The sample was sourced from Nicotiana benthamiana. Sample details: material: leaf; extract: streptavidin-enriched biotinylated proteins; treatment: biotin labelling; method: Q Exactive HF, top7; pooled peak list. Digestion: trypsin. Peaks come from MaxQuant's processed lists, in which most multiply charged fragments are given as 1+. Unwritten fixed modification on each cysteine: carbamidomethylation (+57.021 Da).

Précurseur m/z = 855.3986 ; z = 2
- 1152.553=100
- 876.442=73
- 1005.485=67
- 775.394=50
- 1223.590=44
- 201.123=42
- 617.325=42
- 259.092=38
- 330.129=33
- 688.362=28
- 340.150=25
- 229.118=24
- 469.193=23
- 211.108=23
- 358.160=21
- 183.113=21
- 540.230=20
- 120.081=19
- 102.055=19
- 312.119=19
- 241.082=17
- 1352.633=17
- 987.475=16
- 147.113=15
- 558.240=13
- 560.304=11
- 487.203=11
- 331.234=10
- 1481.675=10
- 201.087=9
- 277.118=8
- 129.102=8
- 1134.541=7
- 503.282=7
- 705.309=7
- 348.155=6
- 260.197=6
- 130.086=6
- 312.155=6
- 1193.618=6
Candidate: EVEEAFETSAGGGDAIK (confidence 0.99)
Formula: C72H112N18O30
Monoisotopic mass: 1708.7792 Da
Error: +2.0 ppm
Matched intensity: 97%
Backbone bonds with an ion: 14 of 16
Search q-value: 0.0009
Explained peaks:
  102.055 a1+
  120.081 imm(F)
  129.102 y1-H2O+
  130.086 y1-NH3+
  147.113 y1+
  201.087 internal EA
  201.123 a2+
  211.108 b2-H2O+
  229.118 b2+
  241.082 internal EE-H2O
  259.092 internal EE
  260.197 y2+
  277.118 internal FE
  312.119 internal EEA-H2O
  330.129 internal EEA
  331.234 y3+
  340.150 b3-H2O+
  348.155 internal EAF
  358.160 b3+
  469.193 b4-H2O+
  487.203 b4+
  503.282 y5+
  540.230 b5-H2O+
  558.240 b5+
  560.304 y6+
  617.325 y7+
  688.362 y8+
  705.309 b6+
  775.394 y9+
  876.442 y10+
  987.475 y11-H2O+
  1005.485 y11+
  1134.541 y12-H2O+
  1152.553 y12+
  1223.590 y13+
  1352.633 y14+
  1481.675 y15+